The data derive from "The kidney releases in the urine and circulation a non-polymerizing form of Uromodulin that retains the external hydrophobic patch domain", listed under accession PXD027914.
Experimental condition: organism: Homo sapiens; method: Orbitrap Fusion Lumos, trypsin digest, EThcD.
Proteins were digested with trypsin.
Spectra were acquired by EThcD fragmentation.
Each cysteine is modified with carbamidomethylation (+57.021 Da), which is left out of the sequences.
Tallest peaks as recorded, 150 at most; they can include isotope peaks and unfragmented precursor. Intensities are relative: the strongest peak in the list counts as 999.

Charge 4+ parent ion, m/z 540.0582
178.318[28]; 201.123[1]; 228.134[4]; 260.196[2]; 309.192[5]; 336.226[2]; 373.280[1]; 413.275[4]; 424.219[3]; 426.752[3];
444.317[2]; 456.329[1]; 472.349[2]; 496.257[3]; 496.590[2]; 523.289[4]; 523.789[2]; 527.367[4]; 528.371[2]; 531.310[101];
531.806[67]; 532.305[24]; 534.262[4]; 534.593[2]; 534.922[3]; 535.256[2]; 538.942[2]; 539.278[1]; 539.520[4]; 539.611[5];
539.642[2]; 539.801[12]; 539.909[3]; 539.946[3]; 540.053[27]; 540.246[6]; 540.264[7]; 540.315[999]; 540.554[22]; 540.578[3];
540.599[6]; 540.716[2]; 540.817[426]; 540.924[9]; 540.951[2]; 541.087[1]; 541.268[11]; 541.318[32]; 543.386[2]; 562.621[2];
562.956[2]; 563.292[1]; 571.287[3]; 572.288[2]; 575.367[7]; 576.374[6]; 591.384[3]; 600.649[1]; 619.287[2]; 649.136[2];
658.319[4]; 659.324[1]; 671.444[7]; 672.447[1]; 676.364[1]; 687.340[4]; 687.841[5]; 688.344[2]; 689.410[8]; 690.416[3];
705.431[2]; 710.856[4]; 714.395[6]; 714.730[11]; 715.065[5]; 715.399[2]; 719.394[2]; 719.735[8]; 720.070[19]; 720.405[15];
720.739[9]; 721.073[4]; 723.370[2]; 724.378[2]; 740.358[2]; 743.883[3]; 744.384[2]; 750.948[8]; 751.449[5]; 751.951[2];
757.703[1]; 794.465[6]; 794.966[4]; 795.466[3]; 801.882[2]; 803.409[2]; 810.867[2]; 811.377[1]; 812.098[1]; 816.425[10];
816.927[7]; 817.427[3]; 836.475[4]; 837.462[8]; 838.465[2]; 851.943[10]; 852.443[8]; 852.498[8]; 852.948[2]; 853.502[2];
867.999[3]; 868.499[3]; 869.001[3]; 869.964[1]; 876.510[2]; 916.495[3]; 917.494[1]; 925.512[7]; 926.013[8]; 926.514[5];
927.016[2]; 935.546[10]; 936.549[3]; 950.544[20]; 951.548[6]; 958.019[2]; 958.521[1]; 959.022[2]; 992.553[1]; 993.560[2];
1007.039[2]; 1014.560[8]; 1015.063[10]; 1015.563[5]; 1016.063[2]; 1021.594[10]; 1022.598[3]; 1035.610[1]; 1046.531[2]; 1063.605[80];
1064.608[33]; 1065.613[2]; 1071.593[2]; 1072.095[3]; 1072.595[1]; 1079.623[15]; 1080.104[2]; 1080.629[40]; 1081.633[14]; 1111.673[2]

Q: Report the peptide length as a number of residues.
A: It has 19 residues.

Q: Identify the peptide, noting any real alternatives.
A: KYDFSKPYTVSGIQALVLK
Certainty: 90%

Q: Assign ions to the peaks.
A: 260.196 = y2, 309.192 = c2, 336.226 = y6^2, 424.219 = c3, 456.329 = z4, 472.349 = y4, 496.257 = b13^3, 496.590 = b13^3 13C, 527.367 = z5, 528.371 = z5 13C, 540.053 = parent^4, 543.386 = y5, 562.621 = b15^3, 562.956 = b15^3 13C, 563.292 = b15^3 13C2, 571.287 = c4, 572.288 = c4 13C, 658.319 = c5, 659.324 = c5 13C, 671.444 = y6, 672.447 = y6 13C, 687.340 = b12^2, 687.841 = b12^2 13C, 688.344 = b12^2 13C2, 719.735 = parent^3, 720.070 = parent^3 13C, 720.405 = parent^3 13C2, 720.739 = parent^3 13C3, 743.883 = b13^2, 744.384 = b13^2 13C, 750.948 = z14^2, 751.449 = z14^2 13C, 751.951 = z14^2 13C2, 794.465 = z15^2, 794.966 = z15^2 13C, 795.466 = z15^2 13C2, 816.425 = c14^2, 816.927 = c14^2 13C, 817.427 = c14^2 13C2, 851.943 = c15^2, 852.443 = c15^2 13C, 852.948 = c15^2 13C2, 867.999 = z16^2, 868.499 = z16^2 13C, 869.001 = z16^2 13C2, 925.512 = z17^2, 926.013 = z17^2 13C, 926.514 = z17^2 13C2, 927.016 = z17^2 13C3, 958.019 = c17^2, 958.521 = c17^2 13C, 959.022 = c17^2 13C2, 1007.039 = z18^2, 1014.560 = c18^2, 1015.063 = c18^2 13C, 1015.563 = c18^2 13C2, 1016.063 = c18^2 13C3, 1046.531 = c8, 1111.673 = y11-NH3
Probably co-isolated: QVFNFALLK/2 at m/z 540.32, with 228.134 = b2, 373.280 = y3, 444.317 = y4, 591.384 = y5, 705.431 = y6, 852.498 = y7